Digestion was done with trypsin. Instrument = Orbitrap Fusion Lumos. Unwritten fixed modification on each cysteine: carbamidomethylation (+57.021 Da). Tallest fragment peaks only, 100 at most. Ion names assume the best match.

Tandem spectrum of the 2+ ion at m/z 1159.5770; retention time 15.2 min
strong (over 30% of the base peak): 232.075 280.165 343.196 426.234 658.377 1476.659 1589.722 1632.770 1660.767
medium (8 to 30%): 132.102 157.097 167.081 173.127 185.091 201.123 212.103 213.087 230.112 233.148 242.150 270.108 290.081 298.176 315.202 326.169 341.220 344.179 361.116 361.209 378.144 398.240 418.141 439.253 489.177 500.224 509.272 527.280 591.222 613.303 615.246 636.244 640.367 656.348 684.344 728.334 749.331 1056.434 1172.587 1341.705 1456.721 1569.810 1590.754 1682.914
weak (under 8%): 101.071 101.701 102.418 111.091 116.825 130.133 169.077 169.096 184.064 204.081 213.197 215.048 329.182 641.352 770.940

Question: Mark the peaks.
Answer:
y1 +L: 132.102
y2 +T: 233.148
y3 +Q: 361.209
y6 +PSL: 658.377
y12: 1341.705
y13 +D: 1456.721
y14 +L: 1569.810
y15 +L: 1682.914
b2 +AC: 232.075
b3 +E: 361.116
b4 +Q: 489.177
b5 +F: 636.244
b6 +L: 749.331
b12: 1476.659
b13 +L: 1589.722
b14 +A: 1660.767
y3-H2O: 343.196
y3-NH3: 344.179
y6-H2O: 640.367
y6-NH3: 641.352
a2: 204.081
a14: 1632.770
internal PS-CO: 157.097
internal PS-H2O: 167.081
internal AP: 169.096
internal SL-CO: 173.127
internal PS: 185.091
internal SL: 201.123
internal QT-H2O: 212.103
internal QT: 230.112
internal LQ: 242.150
internal PSL-H2O: 280.165
internal CE: 290.081
internal PSL: 298.176
internal SLQ: 329.182
internal CEQ: 418.141
internal PSLQ: 426.234
internal DNRN: 500.224
internal PSLQT: 527.280
imm Q: 101.071

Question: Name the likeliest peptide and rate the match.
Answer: ACEQFLLDNRNDLAPSLQTL
Chance of being right: 0.99
Other candidates: none in contention

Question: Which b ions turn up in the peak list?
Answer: b2, b3, b4, b5, b6, b12, b13 and b14.

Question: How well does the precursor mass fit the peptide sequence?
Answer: Error +0.9 ppm vs. calculated m/z 1159.5759.